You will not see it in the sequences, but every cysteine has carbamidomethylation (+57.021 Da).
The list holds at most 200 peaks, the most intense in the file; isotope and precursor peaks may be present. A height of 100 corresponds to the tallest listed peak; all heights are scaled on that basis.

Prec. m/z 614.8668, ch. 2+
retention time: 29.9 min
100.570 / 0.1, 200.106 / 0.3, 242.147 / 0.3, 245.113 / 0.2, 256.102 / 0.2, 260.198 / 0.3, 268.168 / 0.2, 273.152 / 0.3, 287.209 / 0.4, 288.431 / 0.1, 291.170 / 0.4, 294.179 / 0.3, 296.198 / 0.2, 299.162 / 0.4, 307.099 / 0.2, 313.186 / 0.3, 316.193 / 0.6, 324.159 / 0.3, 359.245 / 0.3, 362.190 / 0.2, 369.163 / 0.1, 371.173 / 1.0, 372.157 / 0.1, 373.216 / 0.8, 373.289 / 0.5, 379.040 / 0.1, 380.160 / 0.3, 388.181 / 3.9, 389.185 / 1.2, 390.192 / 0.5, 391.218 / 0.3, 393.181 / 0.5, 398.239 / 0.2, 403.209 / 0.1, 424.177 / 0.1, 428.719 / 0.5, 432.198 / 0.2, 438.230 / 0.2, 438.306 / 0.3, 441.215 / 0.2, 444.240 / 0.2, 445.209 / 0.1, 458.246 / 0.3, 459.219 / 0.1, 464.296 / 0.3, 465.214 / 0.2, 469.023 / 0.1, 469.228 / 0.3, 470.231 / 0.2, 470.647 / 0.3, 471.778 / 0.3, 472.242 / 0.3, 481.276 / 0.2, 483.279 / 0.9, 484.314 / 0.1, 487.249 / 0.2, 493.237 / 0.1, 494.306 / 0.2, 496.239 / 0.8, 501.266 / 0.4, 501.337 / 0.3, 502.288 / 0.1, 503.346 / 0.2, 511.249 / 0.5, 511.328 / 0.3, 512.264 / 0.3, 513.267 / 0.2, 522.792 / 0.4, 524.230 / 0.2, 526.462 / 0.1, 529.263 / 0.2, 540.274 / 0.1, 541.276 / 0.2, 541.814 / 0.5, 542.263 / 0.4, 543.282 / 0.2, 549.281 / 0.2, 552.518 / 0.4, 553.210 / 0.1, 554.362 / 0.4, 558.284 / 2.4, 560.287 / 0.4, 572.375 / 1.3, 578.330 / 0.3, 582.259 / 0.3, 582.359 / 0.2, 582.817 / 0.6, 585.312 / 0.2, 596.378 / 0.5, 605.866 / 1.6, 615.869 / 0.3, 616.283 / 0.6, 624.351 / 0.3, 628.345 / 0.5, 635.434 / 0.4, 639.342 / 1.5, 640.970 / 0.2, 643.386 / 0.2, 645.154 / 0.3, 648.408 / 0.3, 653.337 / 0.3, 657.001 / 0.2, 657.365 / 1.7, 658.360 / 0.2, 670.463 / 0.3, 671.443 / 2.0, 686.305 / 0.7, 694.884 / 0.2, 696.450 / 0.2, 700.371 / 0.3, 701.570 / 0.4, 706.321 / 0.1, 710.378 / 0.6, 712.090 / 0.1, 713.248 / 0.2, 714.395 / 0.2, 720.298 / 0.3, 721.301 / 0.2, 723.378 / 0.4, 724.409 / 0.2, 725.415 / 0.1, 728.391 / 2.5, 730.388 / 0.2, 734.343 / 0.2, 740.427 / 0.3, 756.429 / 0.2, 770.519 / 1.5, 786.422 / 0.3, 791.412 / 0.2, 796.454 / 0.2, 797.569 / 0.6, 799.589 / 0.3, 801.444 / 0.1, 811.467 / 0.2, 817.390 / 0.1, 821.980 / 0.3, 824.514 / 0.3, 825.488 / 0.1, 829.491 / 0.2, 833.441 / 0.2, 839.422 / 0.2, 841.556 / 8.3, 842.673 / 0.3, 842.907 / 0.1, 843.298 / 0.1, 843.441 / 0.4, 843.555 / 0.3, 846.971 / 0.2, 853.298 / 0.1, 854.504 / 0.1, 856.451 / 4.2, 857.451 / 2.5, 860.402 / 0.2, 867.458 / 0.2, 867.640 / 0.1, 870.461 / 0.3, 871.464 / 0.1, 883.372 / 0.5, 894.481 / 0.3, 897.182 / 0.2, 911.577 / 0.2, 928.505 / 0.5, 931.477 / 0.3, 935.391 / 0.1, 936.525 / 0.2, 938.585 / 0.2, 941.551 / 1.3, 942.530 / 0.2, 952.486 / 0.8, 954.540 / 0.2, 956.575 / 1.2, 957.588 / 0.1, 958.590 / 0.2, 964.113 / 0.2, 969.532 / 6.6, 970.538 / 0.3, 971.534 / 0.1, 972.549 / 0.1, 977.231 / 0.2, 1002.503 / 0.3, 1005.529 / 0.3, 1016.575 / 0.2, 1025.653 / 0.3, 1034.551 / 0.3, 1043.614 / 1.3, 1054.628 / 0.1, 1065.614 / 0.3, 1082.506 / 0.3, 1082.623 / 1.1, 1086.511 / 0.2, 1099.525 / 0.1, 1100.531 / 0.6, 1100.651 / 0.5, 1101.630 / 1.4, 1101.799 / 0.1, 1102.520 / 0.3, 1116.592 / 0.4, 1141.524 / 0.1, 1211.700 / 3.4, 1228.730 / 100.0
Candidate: KGSN(deam)AVVAQLIK
Chance of being right: 99%
Could also be: none
Mods: deamidation on N4
Share of listed intensity explained: 74%
Bonds covered: 10 of 11
Protein: Quinol:cytochrome c oxidoreductase iron-sulfur protein (SAMN05444388_101280, A0A1M5G6W1)
Taxon: Flavobacterium johnsoniae
Annotated peaks:
mz,ion
260.198,y2
273.152,b3
313.186,AQL internal
388.181,b4
389.185,b4 isotope
390.192,b4 2nd isotope
398.239,VVAQ internal
459.219,b5
484.314,y4-NH3
501.337,y4
540.274,b6-H2O
541.814,b11^2+
558.284,b6
572.375,y5
605.866,precursor-H2O^2+
639.342,b7-H2O
671.443,y6
710.378,b8-H2O
728.391,b8
770.519,y7
824.514,y8-NH3
839.422,b9-NH3
841.556,y8
856.451,b9
857.451,b9 isotope
956.575,y9
969.532,b10
970.538,b10 isotope
971.534,b10 2nd isotope
1043.614,y10
1054.628,a11
1082.623,b11
1228.730,precursor

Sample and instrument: The analysed material came from Flavobacterium johnsoniae. Protease: trypsin. Run on timsTOF Pro.